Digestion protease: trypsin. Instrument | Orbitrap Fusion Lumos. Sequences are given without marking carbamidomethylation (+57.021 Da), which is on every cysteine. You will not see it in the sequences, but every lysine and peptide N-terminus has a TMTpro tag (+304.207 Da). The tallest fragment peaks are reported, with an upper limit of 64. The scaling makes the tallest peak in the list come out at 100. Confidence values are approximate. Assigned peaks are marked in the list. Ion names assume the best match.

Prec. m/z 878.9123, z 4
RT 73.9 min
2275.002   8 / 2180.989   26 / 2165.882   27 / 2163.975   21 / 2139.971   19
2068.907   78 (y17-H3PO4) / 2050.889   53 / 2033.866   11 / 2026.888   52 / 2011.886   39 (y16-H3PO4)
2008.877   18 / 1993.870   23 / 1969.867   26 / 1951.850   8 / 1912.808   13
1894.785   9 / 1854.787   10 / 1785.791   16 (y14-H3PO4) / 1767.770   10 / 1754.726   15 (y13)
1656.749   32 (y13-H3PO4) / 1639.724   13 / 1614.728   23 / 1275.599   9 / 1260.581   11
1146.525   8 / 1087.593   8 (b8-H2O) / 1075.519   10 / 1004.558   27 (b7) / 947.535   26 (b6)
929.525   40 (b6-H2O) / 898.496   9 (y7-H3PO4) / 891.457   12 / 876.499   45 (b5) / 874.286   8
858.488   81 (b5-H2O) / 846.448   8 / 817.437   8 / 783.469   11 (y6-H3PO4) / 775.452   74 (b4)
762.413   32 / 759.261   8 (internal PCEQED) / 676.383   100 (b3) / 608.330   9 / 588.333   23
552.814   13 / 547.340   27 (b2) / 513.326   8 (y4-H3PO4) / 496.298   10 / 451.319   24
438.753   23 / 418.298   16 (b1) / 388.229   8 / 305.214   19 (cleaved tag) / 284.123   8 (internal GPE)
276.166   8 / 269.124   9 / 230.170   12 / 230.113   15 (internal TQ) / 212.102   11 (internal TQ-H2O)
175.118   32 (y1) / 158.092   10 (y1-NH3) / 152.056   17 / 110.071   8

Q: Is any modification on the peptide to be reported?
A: Yes, record phosphorylation on S24.

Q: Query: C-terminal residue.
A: Arginine, i.e. R.

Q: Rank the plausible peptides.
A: LEEVTAGTQLGPEEPCEQEDDNRS(ph)LRR (99%)